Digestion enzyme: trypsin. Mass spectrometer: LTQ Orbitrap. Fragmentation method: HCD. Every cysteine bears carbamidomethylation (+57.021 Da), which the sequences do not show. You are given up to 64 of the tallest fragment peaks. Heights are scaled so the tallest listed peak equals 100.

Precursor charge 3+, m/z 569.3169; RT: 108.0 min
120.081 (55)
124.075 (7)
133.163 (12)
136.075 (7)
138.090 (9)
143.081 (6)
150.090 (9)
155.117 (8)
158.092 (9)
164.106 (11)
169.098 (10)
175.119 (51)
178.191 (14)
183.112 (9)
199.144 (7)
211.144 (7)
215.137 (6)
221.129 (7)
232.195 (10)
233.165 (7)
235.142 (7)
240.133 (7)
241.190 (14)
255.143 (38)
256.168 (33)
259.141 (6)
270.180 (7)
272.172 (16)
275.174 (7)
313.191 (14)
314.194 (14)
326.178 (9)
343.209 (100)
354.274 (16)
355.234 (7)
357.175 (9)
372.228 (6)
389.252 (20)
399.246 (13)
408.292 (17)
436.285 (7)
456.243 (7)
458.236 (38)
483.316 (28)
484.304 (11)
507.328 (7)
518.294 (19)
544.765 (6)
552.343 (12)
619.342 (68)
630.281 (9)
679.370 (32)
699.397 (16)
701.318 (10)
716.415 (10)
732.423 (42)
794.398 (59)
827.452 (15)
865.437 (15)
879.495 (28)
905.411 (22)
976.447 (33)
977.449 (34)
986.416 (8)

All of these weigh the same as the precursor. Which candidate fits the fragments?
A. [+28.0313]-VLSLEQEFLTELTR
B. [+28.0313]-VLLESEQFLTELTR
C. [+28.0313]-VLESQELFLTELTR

Candidate B: [+28.0313]-VLLESEQFLTELTR. b and y ion matches: 8 for A, 11 for B and 8 for C.

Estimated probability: 0.90
Ions assigned: 175.119 = y1+, 389.252 = y3+, 518.294 = y4+, 619.342 = y5+, 732.423 = y6+, 879.495 = y7+, 241.190 = b2+, 354.274 = b3+, 483.316 = b4+, 699.397 = b6+, 827.452 = b7+, 158.092 = y1-NH3+, 259.141 = y2-NH3+, 372.228 = y3-NH3+, 552.343 = b5-H2O+, 120.081 = imm. F